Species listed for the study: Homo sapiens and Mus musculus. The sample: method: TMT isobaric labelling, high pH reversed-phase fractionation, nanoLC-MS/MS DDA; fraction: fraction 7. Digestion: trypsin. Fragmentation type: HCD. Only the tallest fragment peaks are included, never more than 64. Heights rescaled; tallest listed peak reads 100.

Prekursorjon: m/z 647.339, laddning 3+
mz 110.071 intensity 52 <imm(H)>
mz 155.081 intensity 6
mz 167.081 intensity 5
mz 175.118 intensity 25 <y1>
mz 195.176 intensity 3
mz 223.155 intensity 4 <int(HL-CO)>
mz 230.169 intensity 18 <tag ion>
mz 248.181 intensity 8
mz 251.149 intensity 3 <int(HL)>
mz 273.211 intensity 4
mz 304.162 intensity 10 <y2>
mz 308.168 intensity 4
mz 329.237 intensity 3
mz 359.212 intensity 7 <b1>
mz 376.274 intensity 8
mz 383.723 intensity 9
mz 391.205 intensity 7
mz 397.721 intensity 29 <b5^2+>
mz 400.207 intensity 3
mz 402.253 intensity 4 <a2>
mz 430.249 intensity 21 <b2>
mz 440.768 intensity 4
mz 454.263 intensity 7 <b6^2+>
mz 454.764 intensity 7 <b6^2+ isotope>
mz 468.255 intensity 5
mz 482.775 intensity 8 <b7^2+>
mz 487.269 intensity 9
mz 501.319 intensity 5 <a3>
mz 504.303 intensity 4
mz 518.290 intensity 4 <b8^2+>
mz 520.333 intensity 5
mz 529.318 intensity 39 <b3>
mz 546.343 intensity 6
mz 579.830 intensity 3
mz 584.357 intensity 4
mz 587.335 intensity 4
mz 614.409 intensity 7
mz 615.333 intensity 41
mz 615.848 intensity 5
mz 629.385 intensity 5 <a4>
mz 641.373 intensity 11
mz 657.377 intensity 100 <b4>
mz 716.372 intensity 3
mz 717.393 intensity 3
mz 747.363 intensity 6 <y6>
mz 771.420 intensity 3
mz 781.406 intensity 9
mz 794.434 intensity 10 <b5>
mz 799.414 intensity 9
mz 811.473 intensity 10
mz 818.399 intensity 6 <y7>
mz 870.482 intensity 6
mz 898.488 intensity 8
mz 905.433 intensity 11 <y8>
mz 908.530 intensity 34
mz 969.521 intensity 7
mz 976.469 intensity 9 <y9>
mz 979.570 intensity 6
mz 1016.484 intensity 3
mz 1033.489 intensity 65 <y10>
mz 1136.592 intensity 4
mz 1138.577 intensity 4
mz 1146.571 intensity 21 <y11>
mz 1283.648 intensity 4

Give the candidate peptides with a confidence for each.
* [+229.1629]-EAVQHLGASANLSEER | very high, 99%

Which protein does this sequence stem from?
COMM domain-containing protein 5 (Commd5, Q8R395, Mus musculus), residues 66 to 81.